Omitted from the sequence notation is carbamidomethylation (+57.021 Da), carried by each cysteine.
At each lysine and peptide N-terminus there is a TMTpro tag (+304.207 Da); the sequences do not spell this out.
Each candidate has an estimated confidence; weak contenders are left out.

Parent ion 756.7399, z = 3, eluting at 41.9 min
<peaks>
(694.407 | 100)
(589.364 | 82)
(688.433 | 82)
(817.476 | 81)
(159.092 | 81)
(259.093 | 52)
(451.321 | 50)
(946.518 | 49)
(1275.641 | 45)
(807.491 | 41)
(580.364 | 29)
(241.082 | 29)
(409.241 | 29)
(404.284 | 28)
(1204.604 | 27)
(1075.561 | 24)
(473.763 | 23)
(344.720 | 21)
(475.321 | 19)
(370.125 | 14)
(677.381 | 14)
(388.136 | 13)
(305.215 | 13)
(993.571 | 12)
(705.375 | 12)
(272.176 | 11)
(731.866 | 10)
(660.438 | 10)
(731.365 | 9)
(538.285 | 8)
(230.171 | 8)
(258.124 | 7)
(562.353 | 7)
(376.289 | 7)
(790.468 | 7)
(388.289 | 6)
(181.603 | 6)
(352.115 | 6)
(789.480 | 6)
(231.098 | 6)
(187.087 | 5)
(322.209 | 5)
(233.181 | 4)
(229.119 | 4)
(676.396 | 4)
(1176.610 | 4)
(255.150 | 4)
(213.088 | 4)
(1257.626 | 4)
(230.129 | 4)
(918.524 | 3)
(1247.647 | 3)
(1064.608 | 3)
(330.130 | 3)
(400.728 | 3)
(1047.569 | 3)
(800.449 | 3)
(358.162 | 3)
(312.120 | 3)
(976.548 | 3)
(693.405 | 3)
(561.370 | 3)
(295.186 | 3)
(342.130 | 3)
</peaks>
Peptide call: VANVEEEEAWINEK (high, 99%)
PTMs: only the fixed ones; Calculated monoisotopic mass: 2267.1931 Da; Backbone bonds with an ion: 13 of 13; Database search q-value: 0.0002; Taxon: Mus musculus; Measured neutral mass: 2267.198 Da; Specificity: one end was not made by the enzyme
Fragment ions:
451.321: y1
580.364: y2
694.407: y3
807.491: y4
993.571: y5
1064.608: y6
404.284: b1
475.321: b2
589.364: b3
688.433: b4
817.476: b5
946.518: b6
1075.561: b7
1204.604: b8
1275.641: b9
562.353: y2-18
676.396: y3-18
677.381: y3-17
789.480: y4-18
790.468: y4-17
976.548: y5-17
800.449: b5-17
1257.626: b9-18
376.289: a1
561.370: a3
660.438: a4
918.524: a6
1047.569: a7
1176.610: a8
1247.647: a9
229.119: VE internal
230.129: AW-28 internal
231.098: EE-28 internal
241.082: EE-18 internal
258.124: AW internal
259.093: EE internal
312.120: EEA-18 internal
330.130: EEA internal
358.162: VEE internal
370.125: EEE-18 internal
388.136: EEE internal
159.092: immonium W
305.215: cleaved tag

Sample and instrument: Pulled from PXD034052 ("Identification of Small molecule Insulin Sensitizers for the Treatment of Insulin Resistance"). Taxonomy: Mus musculus. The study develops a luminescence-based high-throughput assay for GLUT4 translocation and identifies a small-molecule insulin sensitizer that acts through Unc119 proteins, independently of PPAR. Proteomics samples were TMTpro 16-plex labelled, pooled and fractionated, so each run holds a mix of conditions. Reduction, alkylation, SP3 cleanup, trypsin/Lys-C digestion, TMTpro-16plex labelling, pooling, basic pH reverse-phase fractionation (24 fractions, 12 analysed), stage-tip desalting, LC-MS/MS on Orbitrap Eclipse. Sample conditions: multiplex: pooled TMTpro-16plex channels of mixed experimental conditions. Proteins were cut into peptides with trypsin. Peptides were fragmented with HCD and the spectra were recorded on Orbitrap Eclipse.